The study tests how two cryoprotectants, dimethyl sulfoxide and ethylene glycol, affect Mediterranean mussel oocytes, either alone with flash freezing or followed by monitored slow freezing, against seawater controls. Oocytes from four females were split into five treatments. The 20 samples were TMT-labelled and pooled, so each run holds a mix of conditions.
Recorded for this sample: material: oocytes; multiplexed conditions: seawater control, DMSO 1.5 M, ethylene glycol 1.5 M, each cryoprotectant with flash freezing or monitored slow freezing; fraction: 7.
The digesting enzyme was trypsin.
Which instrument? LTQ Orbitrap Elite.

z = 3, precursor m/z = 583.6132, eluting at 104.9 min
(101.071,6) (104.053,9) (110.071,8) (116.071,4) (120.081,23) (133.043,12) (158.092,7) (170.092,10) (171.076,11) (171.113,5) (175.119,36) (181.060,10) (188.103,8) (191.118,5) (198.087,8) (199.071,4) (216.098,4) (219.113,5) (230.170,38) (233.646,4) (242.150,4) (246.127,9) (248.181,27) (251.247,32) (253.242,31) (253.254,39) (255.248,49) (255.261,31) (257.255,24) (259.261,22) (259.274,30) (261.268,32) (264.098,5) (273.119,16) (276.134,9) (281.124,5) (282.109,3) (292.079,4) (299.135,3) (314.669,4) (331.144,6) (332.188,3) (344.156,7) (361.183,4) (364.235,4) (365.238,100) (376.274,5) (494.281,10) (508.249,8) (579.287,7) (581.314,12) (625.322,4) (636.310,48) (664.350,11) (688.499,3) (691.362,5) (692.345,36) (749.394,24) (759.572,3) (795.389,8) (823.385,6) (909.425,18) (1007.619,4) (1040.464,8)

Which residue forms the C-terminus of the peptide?
Arginine (R)

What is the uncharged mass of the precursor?
1747.818 Da; that is (m/z − 1.00728) times 3.

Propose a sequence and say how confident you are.
(+229.16)-QSTYMC(+57.02)LGAFADR
Probability correct: 99%

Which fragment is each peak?
636.310 = y6 | 230.170 = whole tag | 692.345 = b4-17 | 175.119 = y1 | 749.394 = y7 | 120.081 = imm. F | 909.425 = y8 | 273.119 = y2-17 | 133.043 = imm. C(cam) | 104.053 = imm. M | 276.134 = internal GAF | 508.249 = y4 | 1040.464 = y9 | 158.092 = y1-17 | 344.156 = y3-17 | 579.287 = y5 | 331.144 = internal C(+57.02)LG | 823.385 = b5-17 | 101.071 = imm. Q | 691.362 = b4-18 | 361.183 = y3 | 242.150 = internal LGA

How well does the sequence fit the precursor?
Expected m/z 583.6148; deviation -2.7 ppm.